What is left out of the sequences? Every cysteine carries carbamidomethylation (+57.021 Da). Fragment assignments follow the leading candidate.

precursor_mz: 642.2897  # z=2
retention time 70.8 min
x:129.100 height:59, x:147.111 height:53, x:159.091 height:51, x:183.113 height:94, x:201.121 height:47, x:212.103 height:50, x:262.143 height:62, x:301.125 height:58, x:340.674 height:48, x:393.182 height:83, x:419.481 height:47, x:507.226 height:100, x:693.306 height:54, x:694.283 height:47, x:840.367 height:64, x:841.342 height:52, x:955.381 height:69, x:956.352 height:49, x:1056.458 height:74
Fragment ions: 147.111 [y1] | 159.091 [W immonium] | 262.143 [y2] | 393.182 [y3] | 507.226 [y4] | 693.306 [y5] | 840.367 [y6] | 955.381 [y7] | 1056.458 [y8]
What it could be:
1) GAVTDFWNMDK, secure, 99%
Mods: none
Elemental formula: C57H82N14O18S
Calculated monoisotopic mass: 1282.5652 Da
Precursor mass error: -0.3 ppm
Intensity explained: 52%
Order not shown by the fragments: G1-V3

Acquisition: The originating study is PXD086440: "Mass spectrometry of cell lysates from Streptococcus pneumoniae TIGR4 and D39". Species in the dataset: Streptococcus pneumoniae TIGR4 and Streptococcus pneumoniae D39. Conditions of this sample: strain: TIGR4; genotype: wild type; material: cell lysate; extract: size-exclusion fractions 4-5, >10 kDa, SDS-PAGE band. The protein sample was treated with trypsin for digestion. Source instrument: Q Exactive HF.